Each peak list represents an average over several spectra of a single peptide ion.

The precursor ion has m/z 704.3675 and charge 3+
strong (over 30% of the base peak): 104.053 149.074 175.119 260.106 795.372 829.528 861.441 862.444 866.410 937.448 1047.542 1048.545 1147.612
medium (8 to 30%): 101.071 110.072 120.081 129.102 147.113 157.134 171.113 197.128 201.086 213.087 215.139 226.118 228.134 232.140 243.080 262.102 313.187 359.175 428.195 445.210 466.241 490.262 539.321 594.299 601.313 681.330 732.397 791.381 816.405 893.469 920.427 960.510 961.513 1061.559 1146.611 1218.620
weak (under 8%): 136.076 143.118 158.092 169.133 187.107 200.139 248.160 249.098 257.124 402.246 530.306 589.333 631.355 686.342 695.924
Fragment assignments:
m/z 101.07: Imm-Q
m/z 120.08: Imm-F
m/z 158.09: y1-17
m/z 175.12: y1
m/z 197.13: b4-17(2+)
m/z 232.14: y2
m/z 257.12: internal-AAN
m/z 466.24: y4
m/z 539.32: b5
m/z 594.30: y5
m/z 681.33: y6
m/z 795.37: y7
m/z 866.41: y8
m/z 893.47: b8
m/z 920.43: y9-17
m/z 937.45: y9
m/z 1061.56: b10
m/z 1218.62: y12
Possible sequences:
#1 LKAPEPQEPALAANSQSFGR [high]
Elemental formula: C92H147N27O30; Calculated monoisotopic mass: 2110.0807 Da; Bond coverage: 11 of 19; Species: Escherichia coli; Order taken from the database: L1-E5, P6-E8, P9-A10, S17-F18

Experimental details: Organism(s): Escherichia coli. The peptide ions were fragmented by HCD.